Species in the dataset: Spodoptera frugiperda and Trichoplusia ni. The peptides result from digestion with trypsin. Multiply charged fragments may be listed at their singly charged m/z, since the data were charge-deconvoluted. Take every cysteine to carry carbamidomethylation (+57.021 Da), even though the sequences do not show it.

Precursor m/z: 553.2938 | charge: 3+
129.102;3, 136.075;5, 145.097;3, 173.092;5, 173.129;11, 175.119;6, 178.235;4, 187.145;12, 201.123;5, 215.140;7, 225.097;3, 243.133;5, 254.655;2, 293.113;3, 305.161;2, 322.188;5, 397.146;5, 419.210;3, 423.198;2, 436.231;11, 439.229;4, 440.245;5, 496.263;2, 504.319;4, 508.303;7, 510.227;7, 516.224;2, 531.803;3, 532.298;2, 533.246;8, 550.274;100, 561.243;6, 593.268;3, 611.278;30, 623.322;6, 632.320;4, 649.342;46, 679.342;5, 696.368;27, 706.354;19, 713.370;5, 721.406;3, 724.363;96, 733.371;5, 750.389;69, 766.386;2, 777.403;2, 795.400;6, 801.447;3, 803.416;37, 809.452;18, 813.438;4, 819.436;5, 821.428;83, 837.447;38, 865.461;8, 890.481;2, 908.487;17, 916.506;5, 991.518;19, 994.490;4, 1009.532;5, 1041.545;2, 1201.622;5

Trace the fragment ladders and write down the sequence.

The precursor has m/z 553.2938 and charge 3+, which gives a neutral mass of 1656.860 Da.

The y series goes from the C-terminus, and its starting value is water plus a proton (19.018):
y1 175.119: +156.101 = R
y2 322.188: +147.069 = F
y3 436.231: +114.043 = N
y4 550.274: +114.043 = N
y5 649.342: +99.068 = V
y6 750.389: +101.047 = T
y7 821.428: +71.039 = A
Gap from the last y ion to MH+: 836.44 = a gap of unknown composition

b series from the N-terminal end, starting value H+ (1.007):
b2 215.140: +214.133 = perhaps L/I + T (order unknown)
b4 439.229: +224.089 = perhaps H + S (order unknown)
b6 611.278: +172.049 = perhaps D + G (order unknown)
b7 724.363: +113.085 = L/I
b8 837.447: +113.084 = L/I
b9 908.487: +71.040 = A
b10 1009.532: +101.045 = T

Together the steps give (214.133 Da)(224.089 Da)(172.049 Da)LLATVNNFR, with each open stretch written as its mass. L is written for L/I.

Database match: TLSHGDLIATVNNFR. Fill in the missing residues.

TL accounts for the 214.133 gap (calc. 214.132).
SH accounts for the 224.089 gap (calc. 224.091).
GD accounts for the 172.049 gap (calc. 172.048).
Calculated mass 1656.858 Da; observed 1656.860 Da.

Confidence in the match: 0.99
Peak assignments:
m/z 550.274: y4
m/z 724.363: b7
m/z 821.428: y7
m/z 750.389: y6
m/z 649.342: y5
m/z 837.447: b8
m/z 803.416: y7-H2O
m/z 611.278: b6
m/z 696.368: a7
m/z 991.518: b10-H2O
m/z 706.354: b7-H2O
m/z 809.452: a8
m/z 908.487: b9
m/z 187.145: a2
m/z 436.231: y3
m/z 173.129: internal LS-CO
m/z 533.246: y4-NH3
m/z 215.140: b2
m/z 175.119: y1
m/z 173.092: internal AT
m/z 819.436: b8-H2O
m/z 916.506: y8-H2O
m/z 322.188: y2
m/z 397.146: internal SHGD
m/z 713.370: y13-H2O++
m/z 201.123: internal LS
m/z 1009.532: b10
m/z 632.320: y5-NH3
m/z 439.229: b4
m/z 225.097: internal SH
m/z 593.268: b6-H2O
m/z 145.097: internal AT-CO
m/z 423.198: internal HGDL
m/z 496.263: b10-H2O++
m/z 890.481: b9-H2O
m/z 305.161: y2-NH3